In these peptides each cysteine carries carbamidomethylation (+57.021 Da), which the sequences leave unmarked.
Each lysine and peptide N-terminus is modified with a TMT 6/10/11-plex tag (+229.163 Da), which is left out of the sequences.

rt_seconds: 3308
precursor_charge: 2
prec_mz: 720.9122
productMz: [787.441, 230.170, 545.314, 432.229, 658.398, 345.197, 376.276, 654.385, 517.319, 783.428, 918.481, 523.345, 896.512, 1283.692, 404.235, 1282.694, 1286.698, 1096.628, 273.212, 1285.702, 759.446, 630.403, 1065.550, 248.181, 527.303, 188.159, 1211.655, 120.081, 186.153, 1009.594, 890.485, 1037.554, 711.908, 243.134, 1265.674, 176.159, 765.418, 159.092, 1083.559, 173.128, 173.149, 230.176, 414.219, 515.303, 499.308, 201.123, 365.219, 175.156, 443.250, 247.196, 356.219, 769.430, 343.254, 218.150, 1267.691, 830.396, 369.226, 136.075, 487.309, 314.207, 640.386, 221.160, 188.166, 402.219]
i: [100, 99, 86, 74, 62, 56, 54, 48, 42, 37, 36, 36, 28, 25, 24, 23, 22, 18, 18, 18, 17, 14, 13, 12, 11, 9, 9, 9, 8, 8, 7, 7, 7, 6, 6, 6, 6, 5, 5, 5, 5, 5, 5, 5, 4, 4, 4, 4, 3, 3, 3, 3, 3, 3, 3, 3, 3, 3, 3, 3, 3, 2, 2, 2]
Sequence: DSLLEMFK
Chance of being right: 99%
Close rivals: none found
Mods: only the fixed ones
Molecular formula: C60[13C]8H111N11[15N]2O18S
Intensity explained: 81%
Backbone bonds with an ion: 7 of 7
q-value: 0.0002
Protein match: threonine--tRNA ligase (Tars3, A0A8I6AAW1)
Organism: Rattus norvegicus
Order not shown by the fragments: none
Interpreted peaks: imm(F) 120.081, SL-28 internal 173.128, SL internal 201.123, cleaved tag 230.170, LE internal 243.134, SLL internal 314.207, b1 345.197, LLE internal 356.219, y1 376.276, a2 404.235, b2-18 414.219, b2 432.229, SLLE internal 443.250, a3 517.319, y2 523.345, b3-18 527.303, b3 545.314, a4 630.403, b4-18 640.386, y3 654.385, b4 658.398, prec-18^2+ 711.908, a5 759.446, y4-18 765.418, b5-18 769.430, y4 783.428, b5 787.441, a6 890.485, y5 896.512, b6 918.481, y6 1009.594, a7 1037.554, b7 1065.550, y7 1096.628

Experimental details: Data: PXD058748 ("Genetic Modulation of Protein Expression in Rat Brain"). Biological source: Rattus norvegicus. Proteolysis was carried out with trypsin. Mass spectrometer Orbitrap Fusion, fragmentation HCD.